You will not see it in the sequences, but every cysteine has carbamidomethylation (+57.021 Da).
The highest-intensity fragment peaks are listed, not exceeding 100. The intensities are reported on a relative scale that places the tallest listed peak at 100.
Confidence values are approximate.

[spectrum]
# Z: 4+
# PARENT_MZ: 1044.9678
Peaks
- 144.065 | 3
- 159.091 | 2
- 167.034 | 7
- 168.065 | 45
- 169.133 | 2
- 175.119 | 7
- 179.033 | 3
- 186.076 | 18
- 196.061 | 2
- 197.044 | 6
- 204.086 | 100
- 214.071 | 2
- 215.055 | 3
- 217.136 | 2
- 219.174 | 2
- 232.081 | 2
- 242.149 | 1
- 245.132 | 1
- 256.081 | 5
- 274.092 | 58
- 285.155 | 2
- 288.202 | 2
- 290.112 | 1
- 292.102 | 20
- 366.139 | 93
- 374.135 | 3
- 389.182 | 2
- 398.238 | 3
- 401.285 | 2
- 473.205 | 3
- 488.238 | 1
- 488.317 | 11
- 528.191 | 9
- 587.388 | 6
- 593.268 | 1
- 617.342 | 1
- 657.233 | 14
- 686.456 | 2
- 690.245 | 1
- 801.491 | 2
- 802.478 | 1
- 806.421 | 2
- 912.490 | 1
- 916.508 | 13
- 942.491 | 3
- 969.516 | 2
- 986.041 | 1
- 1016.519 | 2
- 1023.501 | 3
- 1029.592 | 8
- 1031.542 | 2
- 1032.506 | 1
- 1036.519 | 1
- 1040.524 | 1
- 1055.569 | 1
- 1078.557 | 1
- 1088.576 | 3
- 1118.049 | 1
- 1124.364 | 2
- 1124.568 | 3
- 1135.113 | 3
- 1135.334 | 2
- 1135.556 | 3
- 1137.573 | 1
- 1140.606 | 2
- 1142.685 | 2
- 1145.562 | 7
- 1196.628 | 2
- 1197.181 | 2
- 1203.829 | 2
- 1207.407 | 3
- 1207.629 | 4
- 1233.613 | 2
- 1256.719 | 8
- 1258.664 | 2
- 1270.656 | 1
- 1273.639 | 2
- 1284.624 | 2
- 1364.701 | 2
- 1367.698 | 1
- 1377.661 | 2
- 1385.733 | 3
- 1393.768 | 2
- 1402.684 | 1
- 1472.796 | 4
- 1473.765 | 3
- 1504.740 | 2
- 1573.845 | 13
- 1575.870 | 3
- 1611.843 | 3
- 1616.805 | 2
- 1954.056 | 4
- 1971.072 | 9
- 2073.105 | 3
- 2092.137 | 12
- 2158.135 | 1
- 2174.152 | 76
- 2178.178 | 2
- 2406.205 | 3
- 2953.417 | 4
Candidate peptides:
1. AVN[Glycan:HexNAc4Hex5NeuAc2]ITSENLIDDVVSLIR isolated at M+1, probability 90%
PTMs: an N-glycan of composition HexNAc4Hex5NeuAc2 on N3 | Chemical formula: C169H283N29O91 | Calculated mass: 4174.8409 Da | Cleavages seen: 14 of 17 | Protein match: Complement component C9 (C9, P02748) | Organism: Homo sapiens | Observed mass: 4175.842 Da (M+1 peak) | Order taken from the database: A1-N3, S6-E7
Fragment matches:
- 175.119: y1
- 288.202: y2
- 401.285: y3
- 488.317: y4
- 587.388: y5
- 686.456: y6
- 801.491: y7
- 916.508: y8
- 1029.592: y9
- 1142.685: y10
- 1256.719: y11
- 1472.796: y13
- 1573.845: y14
- 285.155: b3
- 398.238: b4
- 942.491: b9
- 1055.569: b10
- 144.065: oxonium HexNAc fragment
- 168.065: oxonium HexNAc-2H2O
- 186.076: oxonium HexNAc-H2O
- 204.086: oxonium HexNAc
- 274.092: oxonium NeuAc-H2O
- 292.102: oxonium NeuAc
- 366.139: oxonium HexHexNAc
- 528.191: oxonium Hex2HexNAc
- 657.233: oxonium HexHexNAcNeuAc
- 986.041: Y0++
- 1971.072: Y0
- 2174.152: Y1

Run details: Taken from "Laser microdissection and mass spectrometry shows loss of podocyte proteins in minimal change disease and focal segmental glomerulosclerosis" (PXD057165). Sample: Homo sapiens. Proteins were digested with trypsin. Acquired on Q Exactive.